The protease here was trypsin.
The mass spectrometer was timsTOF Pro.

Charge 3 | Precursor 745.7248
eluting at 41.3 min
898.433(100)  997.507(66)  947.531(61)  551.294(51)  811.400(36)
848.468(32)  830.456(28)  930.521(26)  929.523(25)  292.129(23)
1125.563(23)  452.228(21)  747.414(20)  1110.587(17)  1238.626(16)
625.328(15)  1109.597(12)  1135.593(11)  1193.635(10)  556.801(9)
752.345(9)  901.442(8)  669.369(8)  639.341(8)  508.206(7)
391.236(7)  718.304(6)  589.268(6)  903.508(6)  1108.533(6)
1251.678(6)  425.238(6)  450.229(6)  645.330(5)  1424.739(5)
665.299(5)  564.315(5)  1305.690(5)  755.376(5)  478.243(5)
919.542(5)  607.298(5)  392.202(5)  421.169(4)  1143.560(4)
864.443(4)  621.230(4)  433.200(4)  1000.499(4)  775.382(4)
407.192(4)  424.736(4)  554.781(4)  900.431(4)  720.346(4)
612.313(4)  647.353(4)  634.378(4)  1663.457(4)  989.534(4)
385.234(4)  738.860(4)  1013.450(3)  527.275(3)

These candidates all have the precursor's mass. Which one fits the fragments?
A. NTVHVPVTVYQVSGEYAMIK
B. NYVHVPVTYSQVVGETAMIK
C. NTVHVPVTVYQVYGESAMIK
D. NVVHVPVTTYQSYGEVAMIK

(A)

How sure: confident, 99%
Explained peaks: 292.129 = YQ internal, 391.236 = y3, 421.169 = GEYA internal, 424.736 = b8(2+), 452.228 = b4, 551.294 = b5, 554.781 = y10-17(2+), 625.328 = y5, 669.369 = b12(2+), 747.414 = b7, 811.400 = y7, 830.456 = b8-18, 848.468 = b8, 898.433 = y8, 919.542 = a9, 929.523 = b9-18, 930.521 = b9-17, 947.531 = b9, 997.507 = y9, 1108.533 = y10-17, 1110.587 = b10, 1125.563 = y10, 1424.739 = b13